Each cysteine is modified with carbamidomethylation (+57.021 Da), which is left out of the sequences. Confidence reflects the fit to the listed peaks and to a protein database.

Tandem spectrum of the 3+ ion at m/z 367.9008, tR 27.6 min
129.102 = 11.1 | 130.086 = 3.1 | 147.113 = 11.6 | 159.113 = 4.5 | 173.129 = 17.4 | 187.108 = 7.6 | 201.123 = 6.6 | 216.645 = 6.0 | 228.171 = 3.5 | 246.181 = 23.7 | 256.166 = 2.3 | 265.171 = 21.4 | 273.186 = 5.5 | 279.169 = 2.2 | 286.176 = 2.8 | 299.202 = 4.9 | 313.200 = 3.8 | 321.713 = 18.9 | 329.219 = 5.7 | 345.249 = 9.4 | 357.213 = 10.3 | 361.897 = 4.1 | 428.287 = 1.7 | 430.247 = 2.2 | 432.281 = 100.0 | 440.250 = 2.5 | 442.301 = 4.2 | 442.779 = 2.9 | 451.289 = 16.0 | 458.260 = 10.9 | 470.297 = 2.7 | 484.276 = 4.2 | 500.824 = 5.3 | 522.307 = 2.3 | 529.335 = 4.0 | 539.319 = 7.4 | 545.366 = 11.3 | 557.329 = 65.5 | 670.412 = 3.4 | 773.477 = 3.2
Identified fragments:
- y1 +K, 147.113
- y2 +V, 246.181
- y3 +V, 345.249
- y3++, 173.129
- y4 +S, 432.281
- y4++, 216.645
- y5 +I, 545.366
- y5++, 273.186
- y7 +EV, 773.477
- y8++ +K, 451.289
- y9++ +V, 500.824
- b2 +TV, 201.123
- b3 +K, 329.219
- b4 +E, 458.260
- b5 +V, 557.329
- b5++, 279.169
- b6 +I, 670.412
- y1-H2O, 129.102
- y1-NH3, 130.086
- y2-H2O, 228.171
- y8-NH3++, 442.779
- b4-H2O, 440.250
- b5-H2O, 539.319
- a5, 529.335
- prec-H2O+++, 361.897
- int(SV-CO), 159.113
- int(SV), 187.108
- int(SVV), 286.176
- int(VKE), 357.213
- int(KEVI), 470.297
What it could be: {"TVKEVISVVK": "99%"}
Precursor mass error: +0.1 ppm; Matched intensity: 85%; Cleavages seen: 9 of 9; Neutral mass: 1100.681 Da

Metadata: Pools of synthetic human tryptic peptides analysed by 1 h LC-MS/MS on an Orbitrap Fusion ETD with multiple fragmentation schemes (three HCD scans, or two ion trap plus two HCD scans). Sample conditions: run type: standard. Fragmentation = HCD. The peptides are synthetic standards.